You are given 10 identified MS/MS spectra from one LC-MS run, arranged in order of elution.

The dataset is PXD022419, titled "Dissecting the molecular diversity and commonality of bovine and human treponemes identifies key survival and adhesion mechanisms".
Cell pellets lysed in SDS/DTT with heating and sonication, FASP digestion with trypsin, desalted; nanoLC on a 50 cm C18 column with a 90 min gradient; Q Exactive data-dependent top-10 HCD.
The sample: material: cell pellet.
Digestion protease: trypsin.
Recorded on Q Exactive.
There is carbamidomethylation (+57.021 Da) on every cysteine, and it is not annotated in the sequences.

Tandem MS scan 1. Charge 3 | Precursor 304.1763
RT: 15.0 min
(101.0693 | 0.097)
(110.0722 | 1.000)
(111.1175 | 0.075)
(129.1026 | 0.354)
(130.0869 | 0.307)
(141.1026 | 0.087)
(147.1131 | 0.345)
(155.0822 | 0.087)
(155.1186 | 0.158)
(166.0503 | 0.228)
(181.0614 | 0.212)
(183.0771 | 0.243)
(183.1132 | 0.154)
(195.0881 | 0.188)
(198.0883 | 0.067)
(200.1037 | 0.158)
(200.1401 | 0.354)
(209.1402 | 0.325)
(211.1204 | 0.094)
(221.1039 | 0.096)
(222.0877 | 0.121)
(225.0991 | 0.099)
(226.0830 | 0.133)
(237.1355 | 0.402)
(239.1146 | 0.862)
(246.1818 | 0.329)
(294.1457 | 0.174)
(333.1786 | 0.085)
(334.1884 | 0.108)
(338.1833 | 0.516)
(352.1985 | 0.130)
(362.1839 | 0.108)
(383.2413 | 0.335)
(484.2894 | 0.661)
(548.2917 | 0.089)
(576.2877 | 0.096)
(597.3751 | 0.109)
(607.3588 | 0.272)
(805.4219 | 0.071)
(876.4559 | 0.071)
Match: AQNITHVK, 0.99
Modified residues: none; Monoisotopic mass: 909.5032 Da; Measured neutral mass: 909.507 Da
Marked peaks:
110.0722 immonium H
129.1026 y1-H2O
130.0869 y1-NH3
147.1131 y1
183.0771 b2-NH3
200.1037 b2
246.1818 y2
334.1884 int ITH-H2O
338.1833 int THV
352.1985 int ITH
383.2413 y3
484.2894 y4
597.3751 y5

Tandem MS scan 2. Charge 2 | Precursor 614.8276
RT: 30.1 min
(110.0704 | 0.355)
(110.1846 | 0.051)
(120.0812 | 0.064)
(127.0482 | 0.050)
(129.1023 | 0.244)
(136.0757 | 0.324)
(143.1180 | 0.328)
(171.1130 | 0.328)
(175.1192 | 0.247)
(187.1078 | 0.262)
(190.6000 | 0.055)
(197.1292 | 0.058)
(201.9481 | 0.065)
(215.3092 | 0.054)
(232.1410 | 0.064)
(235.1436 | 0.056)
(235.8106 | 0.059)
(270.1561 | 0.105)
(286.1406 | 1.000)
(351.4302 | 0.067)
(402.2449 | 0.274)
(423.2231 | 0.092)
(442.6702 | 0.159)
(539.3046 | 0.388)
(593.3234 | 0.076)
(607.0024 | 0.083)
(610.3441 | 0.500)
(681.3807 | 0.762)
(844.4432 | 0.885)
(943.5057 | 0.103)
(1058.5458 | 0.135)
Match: VADVYAAHGIGR, 0.99
Modified residues: none; Monoisotopic mass: 1227.6360 Da; Measured neutral mass: 1227.641 Da
Marked peaks:
110.0704 immonium H
136.0757 immonium Y
143.1180 a2
171.1130 b2
175.1192 y1
232.1410 y2
286.1406 b3
402.2449 y4
539.3046 y5
610.3441 y6
681.3807 y7
844.4432 y8
943.5057 y9
1058.5458 y10

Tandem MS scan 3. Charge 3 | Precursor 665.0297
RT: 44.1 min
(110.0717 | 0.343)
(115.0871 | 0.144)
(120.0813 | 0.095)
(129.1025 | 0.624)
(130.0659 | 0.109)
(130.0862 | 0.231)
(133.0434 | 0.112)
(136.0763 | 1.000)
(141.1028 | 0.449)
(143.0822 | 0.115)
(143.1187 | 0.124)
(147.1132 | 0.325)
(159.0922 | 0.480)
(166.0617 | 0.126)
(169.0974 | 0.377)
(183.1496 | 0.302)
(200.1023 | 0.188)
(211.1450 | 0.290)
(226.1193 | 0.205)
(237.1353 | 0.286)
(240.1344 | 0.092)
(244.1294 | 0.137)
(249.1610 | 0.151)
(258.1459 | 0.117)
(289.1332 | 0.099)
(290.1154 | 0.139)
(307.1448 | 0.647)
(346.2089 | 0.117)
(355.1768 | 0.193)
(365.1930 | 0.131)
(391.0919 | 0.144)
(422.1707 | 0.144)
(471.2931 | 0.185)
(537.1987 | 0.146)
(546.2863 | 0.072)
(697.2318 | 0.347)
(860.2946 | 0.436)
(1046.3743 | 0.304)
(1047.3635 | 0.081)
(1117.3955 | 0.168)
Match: VHQIGSPLYLYNHPINK, 0.90
Modified residues: none; Monoisotopic mass: 1992.0581 Da; Measured neutral mass: 1992.067 Da
Marked peaks:
110.0717 immonium H
129.1025 y1-H2O
130.0862 y1-NH3
136.0763 immonium Y
147.1132 y1
237.1353 b2
240.1344 int IGS-H2O
244.1294 y2-NH3
258.1459 int IGS
365.1930 b3
471.2931 y4
Probably mixed in: IPAWYCDDCK/2 at m/z 664.28, with b2 211.1450, y2 307.1448, y3 422.1707, y4 537.1987, y5 697.2318, y6 860.2946, y7 1046.3743

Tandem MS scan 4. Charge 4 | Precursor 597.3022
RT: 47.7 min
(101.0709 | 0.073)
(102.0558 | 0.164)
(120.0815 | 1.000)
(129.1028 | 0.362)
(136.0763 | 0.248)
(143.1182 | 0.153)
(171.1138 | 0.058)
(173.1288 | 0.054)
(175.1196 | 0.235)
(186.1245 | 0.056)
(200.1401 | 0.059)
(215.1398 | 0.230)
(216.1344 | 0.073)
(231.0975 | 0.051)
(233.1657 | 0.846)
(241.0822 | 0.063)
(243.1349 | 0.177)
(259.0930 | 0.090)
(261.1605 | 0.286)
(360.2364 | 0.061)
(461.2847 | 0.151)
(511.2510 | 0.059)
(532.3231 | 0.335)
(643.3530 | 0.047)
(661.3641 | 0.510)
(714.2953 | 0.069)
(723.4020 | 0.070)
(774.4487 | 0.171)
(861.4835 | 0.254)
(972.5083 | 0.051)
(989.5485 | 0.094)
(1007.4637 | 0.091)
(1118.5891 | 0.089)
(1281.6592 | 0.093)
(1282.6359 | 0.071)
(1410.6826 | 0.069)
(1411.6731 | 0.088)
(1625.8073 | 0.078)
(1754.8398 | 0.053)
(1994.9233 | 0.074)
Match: IFIEEESKEYEQSLEATGKR, 0.99
Modified residues: none; Monoisotopic mass: 2385.1700 Da; Measured neutral mass: 2385.180 Da
Marked peaks:
101.0709 immonium Q
102.0558 immonium E
120.0815 immonium F
136.0763 immonium Y
175.1196 y1
186.1245 int GK
215.1398 int IE-CO
216.1344 int SK
231.0975 int EE-CO
233.1657 a2
241.0822 int EE-H2O
243.1349 int IE
259.0930 int EE
261.1605 b2
360.2364 y3
461.2847 y4
532.3231 y5
643.3530 y6-H2O
661.3641 y6
774.4487 y7
861.4835 y8
972.5083 y9-NH3
989.5485 y9
1118.5891 y10
1281.6592 y11
1410.6826 y12
1625.8073 y14
1754.8398 y15
1994.9233 y17-H2O

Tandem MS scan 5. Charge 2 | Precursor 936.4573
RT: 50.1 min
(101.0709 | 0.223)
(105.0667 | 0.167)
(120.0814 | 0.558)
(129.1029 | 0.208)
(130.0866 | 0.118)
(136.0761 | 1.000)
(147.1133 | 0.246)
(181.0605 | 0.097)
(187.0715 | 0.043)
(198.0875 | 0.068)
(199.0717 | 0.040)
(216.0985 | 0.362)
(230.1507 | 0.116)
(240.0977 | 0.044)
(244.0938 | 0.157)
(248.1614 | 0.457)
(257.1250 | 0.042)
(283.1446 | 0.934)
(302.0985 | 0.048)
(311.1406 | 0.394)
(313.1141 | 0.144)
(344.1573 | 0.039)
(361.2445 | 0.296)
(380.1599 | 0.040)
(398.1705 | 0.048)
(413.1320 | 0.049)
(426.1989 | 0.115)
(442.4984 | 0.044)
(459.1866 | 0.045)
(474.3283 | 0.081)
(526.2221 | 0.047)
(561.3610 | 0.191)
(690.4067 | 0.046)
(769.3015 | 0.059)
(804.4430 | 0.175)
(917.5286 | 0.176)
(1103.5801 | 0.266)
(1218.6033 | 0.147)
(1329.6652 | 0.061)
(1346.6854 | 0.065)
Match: YFSQQDGELNESIITK, 0.99
Modified residues: none; Monoisotopic mass: 1870.8949 Da; Measured neutral mass: 1870.900 Da
Marked peaks:
101.0709 immonium Q
120.0814 immonium F
129.1029 y1-H2O
130.0866 y1-NH3
136.0761 immonium Y
147.1133 y1
187.0715 int GE
198.0875 int SQ-H2O
216.0985 int SQ
230.1507 y2-H2O
244.0938 int QD
248.1614 y2
257.1250 int QQ
283.1446 a2
302.0985 int DGE
311.1406 b2
344.1573 int SQQ
361.2445 y3
380.1599 b3-H2O
398.1705 b3
459.1866 int SQQD
474.3283 y4
526.2221 b4
561.3610 y5
690.4067 y6
769.3015 b6
804.4430 y7
917.5286 y8
1103.5801 y10
1218.6033 y11
1329.6652 y12-NH3
1346.6854 y12

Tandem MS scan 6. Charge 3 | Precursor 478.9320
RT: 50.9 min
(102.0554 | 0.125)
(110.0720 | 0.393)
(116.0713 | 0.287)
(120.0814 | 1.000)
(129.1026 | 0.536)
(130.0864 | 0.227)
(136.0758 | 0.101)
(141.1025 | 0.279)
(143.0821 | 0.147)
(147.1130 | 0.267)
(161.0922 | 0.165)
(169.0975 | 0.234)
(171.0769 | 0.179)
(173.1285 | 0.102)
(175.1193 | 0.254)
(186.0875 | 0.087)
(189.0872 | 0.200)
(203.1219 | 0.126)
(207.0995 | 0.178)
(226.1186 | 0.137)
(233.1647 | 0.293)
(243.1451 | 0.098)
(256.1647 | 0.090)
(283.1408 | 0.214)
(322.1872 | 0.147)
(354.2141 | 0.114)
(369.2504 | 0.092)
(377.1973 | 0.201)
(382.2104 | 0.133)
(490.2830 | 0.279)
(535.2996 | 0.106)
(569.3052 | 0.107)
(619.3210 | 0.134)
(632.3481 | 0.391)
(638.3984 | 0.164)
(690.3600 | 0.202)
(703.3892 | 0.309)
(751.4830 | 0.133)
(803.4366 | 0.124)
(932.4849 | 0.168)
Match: FINKEIAELAMR, 0.99
Modified residues: none; Monoisotopic mass: 1433.7701 Da; Measured neutral mass: 1433.774 Da
Marked peaks:
102.0554 immonium E
120.0814 immonium F
175.1193 y1
233.1647 a2
243.1451 b2-H2O
377.1973 y3
490.2830 y4
619.3210 y5
632.3481 b5
690.3600 y6
803.4366 y7
932.4849 y8

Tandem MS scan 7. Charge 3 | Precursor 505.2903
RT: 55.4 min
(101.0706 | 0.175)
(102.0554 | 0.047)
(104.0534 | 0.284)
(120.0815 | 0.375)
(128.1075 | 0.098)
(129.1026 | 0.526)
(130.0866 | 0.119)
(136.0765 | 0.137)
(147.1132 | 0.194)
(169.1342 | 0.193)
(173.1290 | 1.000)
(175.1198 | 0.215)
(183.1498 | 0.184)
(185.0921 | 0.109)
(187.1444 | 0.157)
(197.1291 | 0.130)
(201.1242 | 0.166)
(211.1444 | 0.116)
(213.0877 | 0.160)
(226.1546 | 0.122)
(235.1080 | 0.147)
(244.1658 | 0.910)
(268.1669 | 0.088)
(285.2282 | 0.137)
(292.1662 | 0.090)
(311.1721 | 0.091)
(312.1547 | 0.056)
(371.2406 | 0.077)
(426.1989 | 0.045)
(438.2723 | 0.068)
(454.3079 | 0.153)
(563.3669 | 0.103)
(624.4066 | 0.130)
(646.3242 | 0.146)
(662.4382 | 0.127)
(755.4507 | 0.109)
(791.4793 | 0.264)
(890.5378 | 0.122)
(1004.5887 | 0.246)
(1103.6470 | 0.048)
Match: KM[Oxidation]AEIGIMGIPIPK, 0.90
Modified residues: oxidation on M2; Monoisotopic mass: 1512.8408 Da; Measured neutral mass: 1512.849 Da
Marked peaks:
102.0554 immonium E
104.0534 immonium M
129.1026 y1-H2O
130.0866 y1-NH3
147.1132 y1
226.1546 y2-H2O
244.1658 y2
268.1669 int GIP
454.3079 y4
624.4066 y6
646.3242 b6
755.4507 y7
Probably mixed in: TVDPVNVEVFLKR/3 at m/z 505.96, with y1 175.1198, b2 201.1242, y4 563.3669, y5 662.4382, y6 791.4793, y8 1004.5887

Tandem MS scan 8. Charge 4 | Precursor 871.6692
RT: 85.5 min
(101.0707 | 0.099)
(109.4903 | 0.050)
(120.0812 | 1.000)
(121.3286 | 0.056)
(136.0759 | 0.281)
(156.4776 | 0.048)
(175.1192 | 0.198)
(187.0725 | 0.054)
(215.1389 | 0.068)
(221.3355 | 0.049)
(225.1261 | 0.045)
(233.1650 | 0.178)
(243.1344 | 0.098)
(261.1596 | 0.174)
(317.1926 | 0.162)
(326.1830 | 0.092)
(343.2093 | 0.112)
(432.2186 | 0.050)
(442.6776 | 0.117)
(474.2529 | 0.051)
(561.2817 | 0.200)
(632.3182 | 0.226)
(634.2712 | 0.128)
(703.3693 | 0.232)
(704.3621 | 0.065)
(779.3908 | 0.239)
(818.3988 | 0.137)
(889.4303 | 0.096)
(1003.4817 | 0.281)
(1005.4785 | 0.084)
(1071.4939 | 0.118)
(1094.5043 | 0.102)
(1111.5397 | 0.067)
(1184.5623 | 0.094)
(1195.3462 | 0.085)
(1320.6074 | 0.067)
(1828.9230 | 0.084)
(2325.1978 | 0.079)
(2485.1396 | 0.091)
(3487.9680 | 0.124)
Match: MMNKEPVGEEEKDLLEDAQILEYFASMPAR, 0.90
Modified residues: none; Monoisotopic mass: 3482.6408 Da; Measured neutral mass: 3482.648 Da
Marked peaks:
101.0707 immonium Q
120.0812 immonium F
136.0759 immonium Y
175.1192 y1
187.0725 int GE
215.1389 int LE-CO
243.1344 int LE
326.1830 y3-NH3
343.2093 y3
474.2529 y4
561.2817 y5
632.3182 y6
634.2712 b5
704.3621 y12-H2O(2+)
779.3908 y7
1071.4939 y9

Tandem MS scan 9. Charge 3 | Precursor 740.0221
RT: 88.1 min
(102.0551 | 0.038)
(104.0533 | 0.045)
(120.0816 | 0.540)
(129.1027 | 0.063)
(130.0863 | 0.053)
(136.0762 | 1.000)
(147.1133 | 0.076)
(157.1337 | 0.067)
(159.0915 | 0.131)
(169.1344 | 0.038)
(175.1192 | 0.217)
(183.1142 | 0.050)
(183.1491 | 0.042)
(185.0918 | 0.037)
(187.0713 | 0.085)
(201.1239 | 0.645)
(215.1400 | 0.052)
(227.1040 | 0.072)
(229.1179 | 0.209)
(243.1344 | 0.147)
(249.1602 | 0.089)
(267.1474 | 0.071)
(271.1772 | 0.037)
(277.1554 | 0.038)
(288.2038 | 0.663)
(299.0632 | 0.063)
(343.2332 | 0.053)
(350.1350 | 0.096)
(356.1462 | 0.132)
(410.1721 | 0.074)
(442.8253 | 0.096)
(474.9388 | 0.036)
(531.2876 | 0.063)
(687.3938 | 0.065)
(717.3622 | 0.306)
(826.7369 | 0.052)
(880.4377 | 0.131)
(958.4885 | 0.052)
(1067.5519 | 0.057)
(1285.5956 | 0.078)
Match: DLGEYLEIYNQYWQDIR, 0.90
Modified residues: none; Monoisotopic mass: 2217.0378 Da; Measured neutral mass: 2217.044 Da
Marked peaks:
102.0551 immonium E
136.0762 immonium Y
159.0915 immonium W
175.1192 y1
187.0713 int GE
201.1239 a2
215.1400 int LE-CO
229.1179 b2
243.1344 int LE
249.1602 int YL-CO
271.1772 y2-NH3
277.1554 int YL
288.2038 y2
350.1350 int GEY
531.2876 y4
717.3622 y5
880.4377 y6
1285.5956 y9

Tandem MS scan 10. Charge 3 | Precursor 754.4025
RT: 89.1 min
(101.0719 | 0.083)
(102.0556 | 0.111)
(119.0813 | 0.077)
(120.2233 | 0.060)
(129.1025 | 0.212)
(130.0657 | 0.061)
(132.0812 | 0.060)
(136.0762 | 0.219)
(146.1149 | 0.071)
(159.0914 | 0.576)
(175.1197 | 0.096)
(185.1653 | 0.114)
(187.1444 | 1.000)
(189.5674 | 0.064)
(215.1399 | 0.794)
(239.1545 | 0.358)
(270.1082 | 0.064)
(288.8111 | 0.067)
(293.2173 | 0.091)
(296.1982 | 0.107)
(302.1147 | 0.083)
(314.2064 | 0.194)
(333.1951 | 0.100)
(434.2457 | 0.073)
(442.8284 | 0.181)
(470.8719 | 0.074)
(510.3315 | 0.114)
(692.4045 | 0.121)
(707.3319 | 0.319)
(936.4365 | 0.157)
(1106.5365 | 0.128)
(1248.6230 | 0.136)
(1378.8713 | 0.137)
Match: TLVLTLWDAAAGLTQGTDTWK, 0.90
Modified residues: none; Monoisotopic mass: 2260.1739 Da; Measured neutral mass: 2260.186 Da
Marked peaks:
101.0719 immonium Q
129.1025 y1-H2O
159.0914 immonium W
187.1444 a2
215.1399 b2
296.1982 b3-H2O
302.1147 int WD
314.2064 b3
333.1951 y2
434.2457 y3
510.3315 b5-H2O
707.3319 y6
936.4365 y8
1106.5365 y10
1248.6230 y12